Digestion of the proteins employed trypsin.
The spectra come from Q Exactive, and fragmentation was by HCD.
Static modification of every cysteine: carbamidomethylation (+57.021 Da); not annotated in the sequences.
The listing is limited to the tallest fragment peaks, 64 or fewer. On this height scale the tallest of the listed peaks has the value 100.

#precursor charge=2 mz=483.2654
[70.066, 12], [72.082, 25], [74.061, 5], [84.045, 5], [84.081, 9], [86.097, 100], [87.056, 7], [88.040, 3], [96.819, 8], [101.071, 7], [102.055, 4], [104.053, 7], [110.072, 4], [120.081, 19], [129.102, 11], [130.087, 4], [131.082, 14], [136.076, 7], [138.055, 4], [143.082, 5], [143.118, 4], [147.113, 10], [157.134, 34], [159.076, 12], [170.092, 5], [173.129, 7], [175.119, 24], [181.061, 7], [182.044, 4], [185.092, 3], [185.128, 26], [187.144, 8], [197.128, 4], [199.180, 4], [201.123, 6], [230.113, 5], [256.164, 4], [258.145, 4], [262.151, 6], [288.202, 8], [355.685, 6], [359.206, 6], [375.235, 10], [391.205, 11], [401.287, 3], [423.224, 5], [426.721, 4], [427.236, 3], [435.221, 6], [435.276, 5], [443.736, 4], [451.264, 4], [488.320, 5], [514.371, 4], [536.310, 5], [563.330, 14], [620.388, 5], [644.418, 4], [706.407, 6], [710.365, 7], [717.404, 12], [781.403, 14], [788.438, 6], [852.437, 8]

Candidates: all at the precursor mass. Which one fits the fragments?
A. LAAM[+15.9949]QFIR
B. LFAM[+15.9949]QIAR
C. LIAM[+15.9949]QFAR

Option: A; peptide: LAAM[+15.9949]QFIR.

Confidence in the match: almost certain
Assignments:
175.119	y1
288.202	y2
435.276	y3
563.330	y4
710.365	y5
355.685	y5^2
781.403	y6
391.205	y6^2
852.437	y7
426.721	y7^2
185.128	b2
256.164	b3
717.404	y6-CH4SO
359.206	y6-CH4SO^2
788.438	y7-CH4SO
157.134	a2
451.264	parent-CH4SO^2
143.082	int AA
84.045	immonium Q-NH3
86.097	immonium L/I
101.071	immonium Q
104.053	immonium M
120.081	immonium F